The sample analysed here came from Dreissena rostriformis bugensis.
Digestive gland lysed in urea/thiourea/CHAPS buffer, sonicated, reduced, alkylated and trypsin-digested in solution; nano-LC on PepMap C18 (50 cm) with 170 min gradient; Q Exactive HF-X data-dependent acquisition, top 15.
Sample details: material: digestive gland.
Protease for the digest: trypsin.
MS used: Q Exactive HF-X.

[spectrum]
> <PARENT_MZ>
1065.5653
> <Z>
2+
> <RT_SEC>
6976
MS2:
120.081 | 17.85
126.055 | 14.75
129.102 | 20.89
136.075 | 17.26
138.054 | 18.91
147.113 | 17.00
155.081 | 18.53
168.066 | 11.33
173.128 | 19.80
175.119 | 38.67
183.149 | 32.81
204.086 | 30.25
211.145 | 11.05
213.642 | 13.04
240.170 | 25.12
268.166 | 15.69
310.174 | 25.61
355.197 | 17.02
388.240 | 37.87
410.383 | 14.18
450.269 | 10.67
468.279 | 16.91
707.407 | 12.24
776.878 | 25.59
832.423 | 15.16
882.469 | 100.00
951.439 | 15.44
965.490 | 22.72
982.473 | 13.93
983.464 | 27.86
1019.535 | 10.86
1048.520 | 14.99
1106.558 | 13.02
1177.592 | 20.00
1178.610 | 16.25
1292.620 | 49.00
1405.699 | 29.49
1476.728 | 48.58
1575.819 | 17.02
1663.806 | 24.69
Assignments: [(120.08, "imm F"), (129.10, "y1-H2O"), (136.08, "imm Y"), (147.11, "y1"), (155.08, "int. GP"), (173.13, "a2"), (183.15, "int. PI-CO"), (211.15, "int. PI"), (268.17, "int. GPI"), (310.17, "y2"), (355.20, "b4"), (450.27, "b5-H2O"), (468.28, "b5"), (707.41, "b8-H2O"), (882.47, "y7"), (965.49, "y18++"), (1019.54, "y8"), (1106.56, "y9"), (1177.59, "y10"), (1292.62, "y11"), (1405.70, "y12"), (1476.73, "y13"), (1575.82, "y14")]
Best hit: TVGPISVAIDASHPSFQLYK
Chance of being right: 99%
Close rivals: none
Formula: C98H152N24O29 | Theoretical neutral mass: 2129.1157 Da | Intensity explained: 61% | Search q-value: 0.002 | Protein match: Peptidase C1A papain C-terminal domain-containing protein (DPMN_033259, A0A9D4M5E5) | Neutral mass: 2129.116 Da | Order not fixed by the main ion series: T1-V2, G3-P4, P14-L18